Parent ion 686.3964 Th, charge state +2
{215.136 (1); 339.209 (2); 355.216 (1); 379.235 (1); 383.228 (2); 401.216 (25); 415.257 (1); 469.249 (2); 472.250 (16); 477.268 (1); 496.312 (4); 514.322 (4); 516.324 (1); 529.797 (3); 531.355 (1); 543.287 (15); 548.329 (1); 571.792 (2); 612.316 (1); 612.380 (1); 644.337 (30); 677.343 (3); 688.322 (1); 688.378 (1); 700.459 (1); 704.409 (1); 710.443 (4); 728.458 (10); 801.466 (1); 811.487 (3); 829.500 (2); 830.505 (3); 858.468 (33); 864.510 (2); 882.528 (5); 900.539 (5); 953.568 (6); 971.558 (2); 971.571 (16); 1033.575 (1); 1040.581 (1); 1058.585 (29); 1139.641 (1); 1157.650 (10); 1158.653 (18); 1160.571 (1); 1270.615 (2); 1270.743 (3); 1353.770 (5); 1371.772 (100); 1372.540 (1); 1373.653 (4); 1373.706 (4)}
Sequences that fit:
1) TLVSLK[hydroxyisobutyryl]TAAPER: 90%
Elemental formula: C60H106N16O20; Monoisotopic mass: 1370.7769 Da; Error: +1.0 ppm; Cleavages seen: 9 of 11; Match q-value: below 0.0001; From protein: Ladinin-1 (Lad1, P57016); Protein's organism: Mus musculus; Observed mass: 1370.778 Da
Matched peaks: 401.216 (y(3)), 472.250 (y(4)), 543.287 (y(5)), 644.337 (y(6)), 858.468 (y(7)), 971.558 (y(8)), 1058.585 (y(9)), 529.797 (y(9)^2+), 1157.650 (y(10)), 1270.743 (y(11)), 215.136 (b(2)), 514.322 (b(5)), 728.458 (b(6)), 829.500 (b(7)), 415.257 (b(7)^2+), 900.539 (b(8)), 971.571 (b(9)), 477.268 (y(8)-H2O^2+), 1040.581 (y(9)-H2O), 1139.641 (y(10)-H2O), 383.228 (b(4)-H2O), 496.312 (b(5)-H2O), 710.443 (b(6)-H2O), 811.487 (b(7)-H2O), 882.528 (b(8)-H2O), 953.568 (b(9)-H2O), 700.459 (a(6))

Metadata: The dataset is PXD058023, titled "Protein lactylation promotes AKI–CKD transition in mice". Source species: Mus musculus. Conditions of this sample: material: kidney. Digestion protease: trypsin. The mass spectrometer was timsTOF Pro. These are deconvoluted peaks, so an ion of higher charge, the precursor included, can appear at its 1+ m/z.